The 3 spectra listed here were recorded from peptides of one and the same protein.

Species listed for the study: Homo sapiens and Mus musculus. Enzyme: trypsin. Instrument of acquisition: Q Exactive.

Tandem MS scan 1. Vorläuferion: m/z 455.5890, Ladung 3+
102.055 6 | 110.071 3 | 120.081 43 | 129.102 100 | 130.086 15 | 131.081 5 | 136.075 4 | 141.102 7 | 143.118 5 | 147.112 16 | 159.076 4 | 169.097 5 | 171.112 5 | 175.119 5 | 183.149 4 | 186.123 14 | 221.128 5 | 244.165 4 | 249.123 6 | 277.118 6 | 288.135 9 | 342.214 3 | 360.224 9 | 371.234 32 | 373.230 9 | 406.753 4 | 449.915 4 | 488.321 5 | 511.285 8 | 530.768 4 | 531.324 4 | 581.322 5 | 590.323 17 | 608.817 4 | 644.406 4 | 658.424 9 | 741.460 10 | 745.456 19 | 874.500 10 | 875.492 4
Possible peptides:
1) GKGTFESGLKGGVK	99%
Ion assignments:
102.055 6 = imm. E | 110.071 3 = unknown | 120.081 43 = imm. F | 129.102 100 = y1-H2O | 130.086 15 = y1-NH3 | 131.081 5 = internal-GT-CO | 136.075 4 = unknown | 141.102 7 = unknown | 143.118 5 = internal-GL-CO | 147.112 16 = y1 | 159.076 4 = internal-GT | 169.097 5 = b2-NH3 | 171.112 5 = internal-GL | 175.119 5 = unknown | 183.149 4 = unknown | 186.123 14 = b2 | 221.128 5 = internal-TF-CO | 244.165 4 = unknown | 249.123 6 = internal-TF | 277.118 6 = internal-FE | 288.135 9 = unknown | 342.214 3 = y4-H2O | 360.224 9 = y4 | 371.234 32 = unknown | 373.230 9 = y8++ | 406.753 4 = unknown | 449.915 4 = prec-NH3+++ | 488.321 5 = y5 | 511.285 8 = y10++ | 530.768 4 = unknown | 531.324 4 = unknown | 581.322 5 = y12-H2O++ | 590.323 17 = y12++ | 608.817 4 = unknown | 644.406 4 = unknown | 658.424 9 = y7 | 741.460 10 = unknown | 745.456 19 = y8 | 874.500 10 = y9 | 875.492 4 = unknown

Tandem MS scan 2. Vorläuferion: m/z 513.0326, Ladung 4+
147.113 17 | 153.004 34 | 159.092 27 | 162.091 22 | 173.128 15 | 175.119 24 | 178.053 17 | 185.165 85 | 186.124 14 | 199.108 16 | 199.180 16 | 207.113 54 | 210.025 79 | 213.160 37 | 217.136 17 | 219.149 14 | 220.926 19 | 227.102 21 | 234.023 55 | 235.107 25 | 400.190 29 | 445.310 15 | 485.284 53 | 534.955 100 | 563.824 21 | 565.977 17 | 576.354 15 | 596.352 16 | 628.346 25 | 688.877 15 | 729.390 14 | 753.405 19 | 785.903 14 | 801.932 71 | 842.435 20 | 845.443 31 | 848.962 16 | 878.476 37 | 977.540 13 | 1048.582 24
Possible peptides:
1) IVFSPEEAKAVSSQMIGKK	99%
Ion assignments:
147.113 17 = y1 | 153.004 34 = unknown | 159.092 27 = unknown | 162.091 22 = unknown | 173.128 15 = unknown | 175.119 24 = unknown | 178.053 17 = unknown | 185.165 85 = a2 | 186.124 14 = internal-GK | 199.108 16 = internal-PE-CO | 199.180 16 = unknown | 207.113 54 = internal-FS-CO | 210.025 79 = unknown | 213.160 37 = b2 | 217.136 17 = unknown | 219.149 14 = unknown | 220.926 19 = unknown | 227.102 21 = internal-PE | 234.023 55 = unknown | 235.107 25 = internal-FS | 400.190 29 = unknown | 445.310 15 = y4 | 485.284 53 = unknown | 534.955 100 = y15+++ | 563.824 21 = unknown | 565.977 17 = unknown | 576.354 15 = y5 | 596.352 16 = unknown | 628.346 25 = unknown | 688.877 15 = y13++ | 729.390 14 = unknown | 753.405 19 = y14++ | 785.903 14 = unknown | 801.932 71 = y15++ | 842.435 20 = unknown | 845.443 31 = y16++ | 848.962 16 = unknown | 878.476 37 = y8 | 977.540 13 = y9 | 1048.582 24 = y10

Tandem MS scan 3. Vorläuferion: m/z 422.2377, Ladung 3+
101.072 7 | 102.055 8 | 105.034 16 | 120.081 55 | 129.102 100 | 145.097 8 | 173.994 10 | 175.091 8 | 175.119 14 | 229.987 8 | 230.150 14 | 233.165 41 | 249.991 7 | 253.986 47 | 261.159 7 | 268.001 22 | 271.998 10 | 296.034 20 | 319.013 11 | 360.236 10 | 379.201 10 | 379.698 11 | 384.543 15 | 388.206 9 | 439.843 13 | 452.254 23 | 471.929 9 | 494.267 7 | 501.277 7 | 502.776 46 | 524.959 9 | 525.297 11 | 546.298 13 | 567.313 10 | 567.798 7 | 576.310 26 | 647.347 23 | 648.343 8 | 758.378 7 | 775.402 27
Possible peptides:
1) LFTKQTGEKGR	99%
Ion assignments:
101.072 7 = imm. Q | 102.055 8 = imm. E | 105.034 16 = unknown | 120.081 55 = imm. F | 129.102 100 = unknown | 145.097 8 = unknown | 173.994 10 = unknown | 175.091 8 = unknown | 175.119 14 = y1 | 229.987 8 = unknown | 230.150 14 = internal-TK | 233.165 41 = a2 | 249.991 7 = unknown | 253.986 47 = unknown | 261.159 7 = b2 | 268.001 22 = unknown | 271.998 10 = unknown | 296.034 20 = unknown | 319.013 11 = unknown | 360.236 10 = y3 | 379.201 10 = y7-H2O++ | 379.698 11 = unknown | 384.543 15 = y10+++ | 388.206 9 = y7++ | 439.843 13 = unknown | 452.254 23 = y8++ | 471.929 9 = unknown | 494.267 7 = y9-NH3++ | 501.277 7 = unknown | 502.776 46 = y9++ | 524.959 9 = unknown | 525.297 11 = unknown | 546.298 13 = y5 | 567.313 10 = unknown | 567.798 7 = y10-NH3++ | 576.310 26 = y10++ | 647.347 23 = y6 | 648.343 8 = unknown | 758.378 7 = y7-NH3 | 775.402 27 = y7

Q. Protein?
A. Succinate--CoA ligase [ADP-forming] subunit beta, mitochondrial (SUCLA2, Q9P2R7, Homo sapiens).

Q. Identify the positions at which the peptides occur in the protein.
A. GKGTFESGLKGGVK (107-120), IVFSPEEAKAVSSQMIGKK (121-139), LFTKQTGEKGR (140-150).

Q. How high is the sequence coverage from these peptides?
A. 10% (44 of 463 residues).